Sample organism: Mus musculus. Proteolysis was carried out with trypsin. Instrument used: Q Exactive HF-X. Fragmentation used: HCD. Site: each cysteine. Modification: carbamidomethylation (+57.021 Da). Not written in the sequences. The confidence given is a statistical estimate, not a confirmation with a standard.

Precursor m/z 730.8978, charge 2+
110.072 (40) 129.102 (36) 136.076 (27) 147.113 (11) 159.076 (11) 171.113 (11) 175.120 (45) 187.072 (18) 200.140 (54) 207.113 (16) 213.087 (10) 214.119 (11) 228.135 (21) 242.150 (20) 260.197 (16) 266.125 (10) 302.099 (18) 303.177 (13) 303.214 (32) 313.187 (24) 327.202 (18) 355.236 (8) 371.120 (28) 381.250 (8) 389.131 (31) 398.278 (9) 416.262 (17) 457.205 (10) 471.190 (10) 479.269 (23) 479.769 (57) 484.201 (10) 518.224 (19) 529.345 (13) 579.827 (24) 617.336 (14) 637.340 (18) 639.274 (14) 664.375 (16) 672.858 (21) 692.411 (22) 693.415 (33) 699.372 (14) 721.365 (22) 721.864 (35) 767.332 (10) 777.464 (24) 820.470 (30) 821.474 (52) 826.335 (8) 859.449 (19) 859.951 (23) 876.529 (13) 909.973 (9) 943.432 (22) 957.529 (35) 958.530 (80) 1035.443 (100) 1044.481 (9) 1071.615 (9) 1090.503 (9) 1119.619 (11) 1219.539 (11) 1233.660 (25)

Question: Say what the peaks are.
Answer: y1 at 175.12; a2 at 200.14; b2 at 228.14; y2 at 303.21; b4 at 457.21; y10(2+) at 617.34; y5 at 664.38; y6 at 777.46; y7 at 876.53; y9 at 1119.62; y10 at 1233.66

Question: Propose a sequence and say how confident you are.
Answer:
1) NINDQVLFVDKR - 99%
Apparently also in the isolation window: DADSIHQYLLQR (2+, m/z 729.87): b2 at 187.07; b3 at 302.10; y2 at 303.18; b4 at 389.13; y3 at 416.26; y4 at 529.35; b6 at 639.27; y5 at 692.41; b7 at 767.33; y6 at 820.47; y7 at 957.53